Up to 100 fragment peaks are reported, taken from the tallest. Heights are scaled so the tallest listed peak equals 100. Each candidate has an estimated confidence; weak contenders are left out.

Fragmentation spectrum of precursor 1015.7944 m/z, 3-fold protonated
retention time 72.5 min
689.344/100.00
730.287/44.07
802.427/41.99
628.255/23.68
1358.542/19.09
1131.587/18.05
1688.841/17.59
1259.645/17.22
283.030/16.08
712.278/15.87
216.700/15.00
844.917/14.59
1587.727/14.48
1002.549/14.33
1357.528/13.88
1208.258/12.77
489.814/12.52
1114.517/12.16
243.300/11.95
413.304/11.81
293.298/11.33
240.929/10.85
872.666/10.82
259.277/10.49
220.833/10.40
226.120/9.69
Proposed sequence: TPDESAEPQDSAEPASSSQESLLPATDASK
Confidence: 60%
Measured neutral mass: 3044.361 Da
Marked peaks:
m/z 689.344: y7
m/z 802.427: y8
m/z 1002.549: y10
m/z 1131.587: y11
m/z 1259.645: y12
m/z 1688.841: y17
m/z 844.917: y17 2+
m/z 730.287: b7
m/z 1357.528: b13
m/z 712.278: b7-H2O
m/z 226.120: int. PQ
m/z 628.255: int. PQDSAE
m/z 1358.542: b13 isotope

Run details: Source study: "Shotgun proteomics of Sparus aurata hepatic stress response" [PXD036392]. organism=Sparus aurata. The digestion used trypsin. Acquired on Q Exactive.